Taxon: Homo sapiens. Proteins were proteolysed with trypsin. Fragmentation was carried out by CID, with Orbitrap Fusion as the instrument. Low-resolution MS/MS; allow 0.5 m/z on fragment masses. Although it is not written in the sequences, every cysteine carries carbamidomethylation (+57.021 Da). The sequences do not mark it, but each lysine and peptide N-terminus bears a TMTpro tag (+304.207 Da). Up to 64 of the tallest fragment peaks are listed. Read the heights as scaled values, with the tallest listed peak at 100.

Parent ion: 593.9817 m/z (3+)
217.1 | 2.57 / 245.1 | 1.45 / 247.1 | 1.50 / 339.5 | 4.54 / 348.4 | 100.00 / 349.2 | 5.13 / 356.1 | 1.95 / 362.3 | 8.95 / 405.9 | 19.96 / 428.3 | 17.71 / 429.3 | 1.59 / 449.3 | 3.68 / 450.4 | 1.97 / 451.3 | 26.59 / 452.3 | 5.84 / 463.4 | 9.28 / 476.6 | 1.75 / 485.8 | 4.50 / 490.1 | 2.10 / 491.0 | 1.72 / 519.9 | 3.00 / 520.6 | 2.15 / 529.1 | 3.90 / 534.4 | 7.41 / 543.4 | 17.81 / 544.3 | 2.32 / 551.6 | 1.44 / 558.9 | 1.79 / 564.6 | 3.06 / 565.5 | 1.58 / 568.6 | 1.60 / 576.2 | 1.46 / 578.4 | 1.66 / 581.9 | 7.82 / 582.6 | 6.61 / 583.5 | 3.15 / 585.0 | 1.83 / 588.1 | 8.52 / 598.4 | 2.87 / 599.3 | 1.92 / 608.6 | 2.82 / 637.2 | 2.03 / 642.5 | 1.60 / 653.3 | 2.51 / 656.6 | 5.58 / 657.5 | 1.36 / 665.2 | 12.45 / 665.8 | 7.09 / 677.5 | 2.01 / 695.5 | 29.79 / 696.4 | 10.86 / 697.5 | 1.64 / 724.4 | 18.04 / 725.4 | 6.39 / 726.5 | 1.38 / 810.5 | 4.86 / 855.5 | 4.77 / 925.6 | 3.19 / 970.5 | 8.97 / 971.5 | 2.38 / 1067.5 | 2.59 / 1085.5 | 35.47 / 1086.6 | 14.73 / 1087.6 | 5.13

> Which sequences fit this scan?
GSFGAMDDPFK - 0.99

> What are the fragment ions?
348.4 y3++, 362.3 b1, 405.9 y4++, 428.3 b6++, 449.3 b2, 451.3 y1, 452.3 y1 iso1, 463.4 y5++, 485.8 b7++, 519.9 y6-H2O++, 529.1 y6++, 534.4 b8-H2O++, 543.4 b8++, 588.1 precursor-H2O+++, 598.4 y2, 653.3 b4, 665.2 b10++, 677.5 y3-H2O, 695.5 y3, 696.4 y3 iso1, 724.4 b5, 725.4 b5 iso1, 810.5 y4, 855.5 b6, 925.6 y5, 970.5 b7, 971.5 b7 iso1, 1067.5 b8-H2O, 1085.5 b8, 1086.6 b8 iso1